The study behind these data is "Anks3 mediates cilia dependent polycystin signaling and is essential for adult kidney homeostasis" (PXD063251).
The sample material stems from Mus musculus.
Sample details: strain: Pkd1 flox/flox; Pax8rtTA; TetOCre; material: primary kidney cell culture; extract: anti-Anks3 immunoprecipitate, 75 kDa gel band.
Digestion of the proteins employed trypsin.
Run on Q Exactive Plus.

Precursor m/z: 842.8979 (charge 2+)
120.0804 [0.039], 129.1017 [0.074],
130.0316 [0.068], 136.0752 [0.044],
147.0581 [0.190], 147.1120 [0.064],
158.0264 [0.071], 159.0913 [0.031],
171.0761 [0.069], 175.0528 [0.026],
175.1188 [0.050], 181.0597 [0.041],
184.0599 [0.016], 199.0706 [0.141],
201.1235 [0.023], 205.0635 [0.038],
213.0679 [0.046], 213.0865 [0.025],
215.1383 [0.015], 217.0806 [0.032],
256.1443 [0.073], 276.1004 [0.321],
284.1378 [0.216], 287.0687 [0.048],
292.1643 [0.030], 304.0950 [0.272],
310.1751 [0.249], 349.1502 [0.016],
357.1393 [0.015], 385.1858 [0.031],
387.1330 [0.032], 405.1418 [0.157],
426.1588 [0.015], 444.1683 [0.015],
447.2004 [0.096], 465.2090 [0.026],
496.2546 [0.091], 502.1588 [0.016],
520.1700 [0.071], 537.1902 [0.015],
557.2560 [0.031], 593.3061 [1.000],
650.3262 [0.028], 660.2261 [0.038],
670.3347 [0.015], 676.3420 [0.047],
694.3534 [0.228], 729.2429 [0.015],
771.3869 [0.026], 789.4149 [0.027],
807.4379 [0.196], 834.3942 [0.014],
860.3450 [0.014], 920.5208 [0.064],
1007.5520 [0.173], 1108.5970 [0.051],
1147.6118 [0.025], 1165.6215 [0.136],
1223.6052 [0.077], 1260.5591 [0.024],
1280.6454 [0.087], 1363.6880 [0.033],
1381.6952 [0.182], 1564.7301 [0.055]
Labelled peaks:
y1-H2O: 129.10
immonium Y: 136.08
a1: 147.06
y1: 147.11
immonium W: 159.09
int TD-H2O: 199.07
int SI: 201.12
int LT: 215.14
int TD: 217.08
int PW-CO: 256.14
a2: 276.10
int PW: 284.14
y2-H2O: 292.16
b2: 304.10
y2: 310.18
int TPW: 385.19
b3-H2O: 387.13
b3: 405.14
int PWY: 447.20
y3: 496.25
b4-H2O: 502.16
b4: 520.17
y4: 593.31
b6-H2O: 660.23
y5-H2O: 676.34
y5: 694.35
y6: 807.44
b8-H2O: 860.35
y7: 920.52
y8: 1007.55
y9: 1108.60
y10-H2O: 1147.61
y10: 1165.62
y11: 1280.65
y12-H2O: 1363.69
y12: 1381.70
Putative IDs:
1. C(+71.04)ETDGTSILTPWYK (moderate, 75%)